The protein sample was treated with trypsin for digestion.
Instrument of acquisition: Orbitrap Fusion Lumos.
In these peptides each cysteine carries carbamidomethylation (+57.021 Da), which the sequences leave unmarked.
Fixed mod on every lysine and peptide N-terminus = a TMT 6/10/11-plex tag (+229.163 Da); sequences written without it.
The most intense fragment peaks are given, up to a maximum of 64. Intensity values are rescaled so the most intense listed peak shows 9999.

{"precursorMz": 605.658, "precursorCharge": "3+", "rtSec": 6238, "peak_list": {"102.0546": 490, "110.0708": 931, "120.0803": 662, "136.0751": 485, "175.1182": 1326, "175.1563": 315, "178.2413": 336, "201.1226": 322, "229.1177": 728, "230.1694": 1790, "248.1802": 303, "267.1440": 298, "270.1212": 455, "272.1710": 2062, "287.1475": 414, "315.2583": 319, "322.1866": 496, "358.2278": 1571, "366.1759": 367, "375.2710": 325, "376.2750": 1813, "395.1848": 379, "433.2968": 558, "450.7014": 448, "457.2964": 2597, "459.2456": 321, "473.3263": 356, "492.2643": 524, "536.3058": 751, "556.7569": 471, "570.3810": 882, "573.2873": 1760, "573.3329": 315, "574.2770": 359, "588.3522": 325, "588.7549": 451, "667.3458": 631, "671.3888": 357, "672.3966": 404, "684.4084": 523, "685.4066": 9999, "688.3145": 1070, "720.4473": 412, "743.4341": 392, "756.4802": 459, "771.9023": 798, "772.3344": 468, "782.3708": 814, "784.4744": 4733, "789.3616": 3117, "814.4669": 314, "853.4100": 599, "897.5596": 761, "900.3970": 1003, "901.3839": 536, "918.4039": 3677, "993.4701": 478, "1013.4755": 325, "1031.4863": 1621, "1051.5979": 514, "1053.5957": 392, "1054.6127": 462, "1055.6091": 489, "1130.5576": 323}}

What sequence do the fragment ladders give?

Taking the precursor at m/z 605.658 with its charge of 3+, we get a neutral mass of 1813.952 Da.

y ladder as read from the C-terminus, with water plus a proton (19.018) as the base:
y1 175.1182: +156.1004 = R
y2 322.1866: +147.0684 = F
y3 459.2456: +137.0590 = H
y4 573.2873: +114.0417 = N
y5 688.3145: +115.0272 = D
y6 789.3616: +101.0471 = T
y7 918.4039: +129.0423 = E
y8 1031.4863: +113.0824 = L/I
y9 1130.5576: +99.0713 = V
The gap from the last y ion to the whole peptide (MH+) is 684.40, which corresponds to an unassigned stretch

Reading from the N-terminal end, the b series starts at a proton (1.007):
b1 358.2278: +357.2205 = Q with the terminal +229.16
b2 457.2964: +99.0686 = V
b3 570.3810: +113.0846 = L/I
b4 685.4066: +115.0256 = D
b5 784.4744: +99.0678 = V
b6 897.5596: +113.0852 = L/I

Peptide matched to the spectrum: QVIDVLETDNHFR, computed mass 1813.953 Da. The ladders do not distinguish L from I.

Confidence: 0.99
What each peak is: b4 at 685.4066, b5 at 784.4744, y7 at 918.4039, y6 at 789.3616, b2 at 457.2964, intact tag at 230.1694, y4 at 573.2873, y8 at 1031.4863, b1 at 358.2278, y1 at 175.1182, y5 at 688.3145, y7-H2O at 900.3970, immonium H at 110.0708, b3 at 570.3810, b6 at 897.5596, int(ID) at 229.1177, immonium F at 120.0803, y7-NH3 at 901.3839, y2 at 322.1866, immonium E at 102.0546, y6-NH3 at 772.3344, a5 at 756.4802, y7-H2O(2+) at 450.7014, y4(2+) at 287.1475, y6(2+) at 395.1848, y8-H2O at 1013.4755, y9 at 1130.5576, int(ID-CO) at 201.1226, y3 at 459.2456